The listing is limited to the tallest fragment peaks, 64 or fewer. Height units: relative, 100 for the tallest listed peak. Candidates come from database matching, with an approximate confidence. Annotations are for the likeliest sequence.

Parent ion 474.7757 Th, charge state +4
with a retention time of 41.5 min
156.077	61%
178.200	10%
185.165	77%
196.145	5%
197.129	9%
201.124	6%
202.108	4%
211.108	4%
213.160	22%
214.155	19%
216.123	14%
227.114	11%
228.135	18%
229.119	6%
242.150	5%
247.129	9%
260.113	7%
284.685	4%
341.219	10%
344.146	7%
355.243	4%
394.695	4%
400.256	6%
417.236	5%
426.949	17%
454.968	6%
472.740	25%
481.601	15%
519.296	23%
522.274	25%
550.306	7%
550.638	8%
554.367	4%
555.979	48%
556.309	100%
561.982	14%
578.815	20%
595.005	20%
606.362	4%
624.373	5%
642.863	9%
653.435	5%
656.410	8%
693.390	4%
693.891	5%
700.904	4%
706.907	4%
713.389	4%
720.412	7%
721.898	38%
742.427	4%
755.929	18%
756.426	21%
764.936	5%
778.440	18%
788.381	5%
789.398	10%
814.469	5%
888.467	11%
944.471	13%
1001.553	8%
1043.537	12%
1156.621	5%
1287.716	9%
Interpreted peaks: y1 at 156.077, a2 at 185.165, b2 at 213.160, internal-QI-CO at 214.155, y2 at 227.114, internal-VQ at 228.135, internal-QI at 242.150, b3 at 341.219, y7++ at 394.695, internal-IGTK at 400.256, y9++ at 472.740, y14+++ at 481.601, y15+++ at 519.296, y10++ at 522.274, y16+++ at 561.982, y11++ at 578.815, y17+++ at 595.005, y12++ at 642.863, y13++ at 693.390, y13++ iso1 at 693.891, y14-NH3++ at 713.389, y14++ at 721.898, y15++ at 778.440, y7 at 788.381, y9 at 944.471, y10 at 1043.537, y11 at 1156.621
Rank 1: LVQIGTKIVGVGRNYAAH - very strong, 99%
PTMs: none
Precursor error: -0.2 ppm
Intensity explained: 54%
Backbone bonds with an ion: 12 of 17
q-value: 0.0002
Protein: Fumarylacetoacetase-like C-terminal domain-containing protein (LOC112287135, A0A2K1K4N3)
Residues: 9-26
Taxon: Physcomitrium patens
Precursor neutral mass: 1895.074 Da

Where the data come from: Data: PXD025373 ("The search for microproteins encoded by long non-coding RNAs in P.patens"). In terms of species, the sample is from Physcomitrium patens. Sample conditions: material: gametophore; extract: endogenous peptides. No protease was used to prepare these peptides. Instrument used: Q Exactive HF. Fragmentation used: HCD.